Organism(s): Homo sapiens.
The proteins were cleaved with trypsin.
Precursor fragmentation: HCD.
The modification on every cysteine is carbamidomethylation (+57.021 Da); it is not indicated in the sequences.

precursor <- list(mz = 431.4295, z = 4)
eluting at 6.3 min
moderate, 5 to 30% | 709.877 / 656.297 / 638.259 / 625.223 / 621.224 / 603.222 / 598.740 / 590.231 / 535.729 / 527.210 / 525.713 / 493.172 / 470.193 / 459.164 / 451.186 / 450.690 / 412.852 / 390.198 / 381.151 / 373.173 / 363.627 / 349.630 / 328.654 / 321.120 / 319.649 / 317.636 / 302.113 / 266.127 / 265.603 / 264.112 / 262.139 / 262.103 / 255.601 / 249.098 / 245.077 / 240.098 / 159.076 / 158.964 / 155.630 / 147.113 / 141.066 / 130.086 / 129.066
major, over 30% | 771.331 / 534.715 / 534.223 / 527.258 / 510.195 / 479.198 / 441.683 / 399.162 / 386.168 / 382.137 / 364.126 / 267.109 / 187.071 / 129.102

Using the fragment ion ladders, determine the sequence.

In neutral form, the 4+ precursor at m/z 431.4295 has a mass of 1721.689 Da.

y series, C-terminal residue first, counted from water plus a proton (19.018):
y1 147.113: +128.095 = K
y2 262.139: +115.026 = D
y3 390.198: +128.059 = Q
y4 527.258: +137.060 = H
y5 656.297: +129.039 = E
y6 771.331: +115.034 = D
Whole peptide (MH+) minus the last y ion: 951.37 = an unassigned stretch

The b ladder begins at 1.007 (a proton) and is read from the N-terminus:
b2 267.109: +266.102 = possibly E + H
b3 382.137: +115.028 = D
b4 510.195: +128.058 = Q
b5 638.259: +128.064 = Q

b 638.259 plus y 771.331 differs from the neutral mass plus two protons by 314.11 = an unassigned stretch

These singly charged ions give only part of the sequence: <gap 266.102>DQQ<gap 314.11>DEHQDK.

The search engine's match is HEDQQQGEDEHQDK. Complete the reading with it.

266.102 = HE (calculated 266.102)
314.11 = QGE (calculated 314.123)
The whole peptide comes to 1721.688 Da, against 1721.689 measured.

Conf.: very high, 99%
Ion assignments: y8++ 479.198; b3-H2O 364.126; y9-NH3++ 534.715; b4 510.195; y7-H2O++ 441.683; y6++ 386.168; b2 267.109; b3 382.137; y1-H2O 129.102; y9-H2O++ 534.223; y6 771.331; y4 527.258; int. GE 187.071; int. GE-CO 159.076; y7++ 450.690; y5-H2O++ 319.649; y1 147.113; b4++ 255.601; y5 656.297; b5 638.259; y10-NH3++ 598.740; y3 390.198; b5-NH3 621.224; y5++ 328.654; y3-NH3 373.173; int. ED 245.077; y1-NH3 130.086; b2-H2O 249.098; int. HQD 381.151; y2 262.139; y8-H2O++ 470.193; int. HQ 266.127; b4-NH3 493.172